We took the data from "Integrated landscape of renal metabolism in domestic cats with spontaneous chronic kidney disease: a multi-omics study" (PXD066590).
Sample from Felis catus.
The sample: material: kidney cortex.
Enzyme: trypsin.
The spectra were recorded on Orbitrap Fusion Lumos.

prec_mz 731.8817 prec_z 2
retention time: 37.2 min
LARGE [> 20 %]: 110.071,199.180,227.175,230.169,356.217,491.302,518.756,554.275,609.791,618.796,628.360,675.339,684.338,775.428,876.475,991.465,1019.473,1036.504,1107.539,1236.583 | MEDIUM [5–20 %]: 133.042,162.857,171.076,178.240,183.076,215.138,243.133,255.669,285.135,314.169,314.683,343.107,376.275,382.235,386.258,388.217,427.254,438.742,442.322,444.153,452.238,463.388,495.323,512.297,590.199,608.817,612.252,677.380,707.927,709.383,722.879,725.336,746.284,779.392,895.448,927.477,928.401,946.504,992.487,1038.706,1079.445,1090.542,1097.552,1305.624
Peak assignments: y2+ at 491.302; y3+ at 628.360; y4+ at 775.428; y5+ at 876.475; y5++ at 438.742; y6+ at 1036.504; y6++ at 518.756; y7+ at 1107.539; y7++ at 554.275; y8+ at 1236.583; y8++ at 618.796; y9++ at 675.339; b2+ at 227.175; b3+ at 356.217; b4+ at 427.254; y6-NH3+ at 1019.473; y8-H2O++ at 609.791; a2+ at 199.180; p-H2O++ at 722.879; LE-CO internal at 215.138; LE internal at 243.133; FH internal at 285.135; LEA internal at 314.169; HK(tmt) internal at 495.323; imm H at 110.071; imm C(cam) at 133.042; tag ion at 230.169
Sequence: LLEAC(cam)TFHK(tmt)D
Est. probability: 0.99
Chemical formula: C62[13C]4H104N15[15N]O19S; Mass error: -0.0 ppm; Share of listed intensity explained: 73%; Bond coverage: 8 of 9; From protein: Serotransferrin (TF, A0ABI7XZV6); Position in protein: 699-708; Organism: Felis catus; Precursor neutral mass: 1461.749 Da